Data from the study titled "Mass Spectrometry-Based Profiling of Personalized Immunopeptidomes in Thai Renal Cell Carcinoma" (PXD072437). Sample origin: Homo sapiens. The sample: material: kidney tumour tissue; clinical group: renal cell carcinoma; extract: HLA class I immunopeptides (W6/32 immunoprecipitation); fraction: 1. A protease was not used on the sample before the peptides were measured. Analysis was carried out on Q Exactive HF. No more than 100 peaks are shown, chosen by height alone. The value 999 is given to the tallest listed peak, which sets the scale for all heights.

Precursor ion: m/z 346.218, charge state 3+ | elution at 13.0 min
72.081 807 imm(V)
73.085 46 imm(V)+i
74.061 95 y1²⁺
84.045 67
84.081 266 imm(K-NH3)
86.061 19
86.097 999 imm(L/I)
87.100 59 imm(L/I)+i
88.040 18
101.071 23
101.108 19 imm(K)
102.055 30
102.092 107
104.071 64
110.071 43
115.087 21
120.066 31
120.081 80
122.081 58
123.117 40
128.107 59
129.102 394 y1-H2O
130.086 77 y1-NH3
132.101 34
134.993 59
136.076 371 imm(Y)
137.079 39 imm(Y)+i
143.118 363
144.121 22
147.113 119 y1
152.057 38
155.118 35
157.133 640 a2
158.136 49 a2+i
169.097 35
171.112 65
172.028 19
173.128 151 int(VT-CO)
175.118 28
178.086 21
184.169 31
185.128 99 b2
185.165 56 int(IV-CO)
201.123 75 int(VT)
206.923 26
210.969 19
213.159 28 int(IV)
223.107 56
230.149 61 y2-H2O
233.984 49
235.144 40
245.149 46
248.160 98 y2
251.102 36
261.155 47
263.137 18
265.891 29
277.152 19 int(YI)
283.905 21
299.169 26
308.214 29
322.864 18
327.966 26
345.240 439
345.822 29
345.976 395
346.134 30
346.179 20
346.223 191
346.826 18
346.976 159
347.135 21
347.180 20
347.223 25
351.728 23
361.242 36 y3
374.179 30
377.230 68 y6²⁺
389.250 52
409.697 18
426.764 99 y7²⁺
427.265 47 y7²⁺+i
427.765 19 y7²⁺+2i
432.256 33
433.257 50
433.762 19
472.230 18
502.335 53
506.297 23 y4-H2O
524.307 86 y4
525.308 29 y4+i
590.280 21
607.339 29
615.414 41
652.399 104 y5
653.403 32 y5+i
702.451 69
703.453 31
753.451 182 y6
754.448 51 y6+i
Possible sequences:
1. AIVTKYITK (confidence 99%)
Modified residues: none | Monoisotopic mass: 1035.6328 Da | Share of listed intensity explained: 59% | Bonds covered: 7 of 8 | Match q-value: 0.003 | From protein: RNA-binding protein RO60 (RO60, P10155) | Organism: Homo sapiens